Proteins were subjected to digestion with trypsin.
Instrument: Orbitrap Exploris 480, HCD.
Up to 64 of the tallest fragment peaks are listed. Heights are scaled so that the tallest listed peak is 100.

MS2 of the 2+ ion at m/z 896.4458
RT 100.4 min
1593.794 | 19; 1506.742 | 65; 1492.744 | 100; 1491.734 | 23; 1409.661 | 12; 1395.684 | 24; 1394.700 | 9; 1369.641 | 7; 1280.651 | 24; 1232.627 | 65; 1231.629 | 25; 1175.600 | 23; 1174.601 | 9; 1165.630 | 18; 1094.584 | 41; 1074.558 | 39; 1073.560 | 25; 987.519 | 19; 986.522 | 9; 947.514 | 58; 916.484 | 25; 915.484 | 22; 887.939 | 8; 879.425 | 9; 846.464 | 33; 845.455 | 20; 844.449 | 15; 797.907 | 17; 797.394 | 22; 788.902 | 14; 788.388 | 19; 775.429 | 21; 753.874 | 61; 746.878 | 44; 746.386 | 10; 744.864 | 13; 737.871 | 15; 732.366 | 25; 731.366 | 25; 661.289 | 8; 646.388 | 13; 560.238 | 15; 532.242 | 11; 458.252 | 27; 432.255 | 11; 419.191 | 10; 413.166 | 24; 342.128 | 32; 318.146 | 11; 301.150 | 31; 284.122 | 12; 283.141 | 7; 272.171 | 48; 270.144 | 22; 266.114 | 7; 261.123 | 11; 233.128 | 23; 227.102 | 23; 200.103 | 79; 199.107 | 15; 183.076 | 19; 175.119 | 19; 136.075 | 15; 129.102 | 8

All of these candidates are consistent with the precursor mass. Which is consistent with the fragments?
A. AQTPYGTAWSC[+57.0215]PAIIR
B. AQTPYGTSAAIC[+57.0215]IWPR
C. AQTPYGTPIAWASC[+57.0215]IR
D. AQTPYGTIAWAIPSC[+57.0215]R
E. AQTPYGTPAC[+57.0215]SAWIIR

Option B, AQTPYGTSAAIC[+57.0215]IWPR.

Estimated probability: 99%
Labelled peaks: 200.103 b(2), 272.171 y(2), 301.150 b(3), 458.252 y(3), 1073.560 y(9), 1231.629 y(11), 916.484 y(7) isotope, 731.366 y(5), 1491.734 y(13), 915.484 y(7), 183.076 b(2)-NH3, 788.388 y(14)-NH3^2, 175.119 y(1), 844.449 y(6), 136.075 Y immonium, 284.122 b(3)-NH3, 318.146 internal PYG, 419.191 internal TPYG, 1174.601 y(10), 986.522 y(8), 1394.700 y(12), 887.939 precursor-NH3^2, 283.141 b(3)-H2O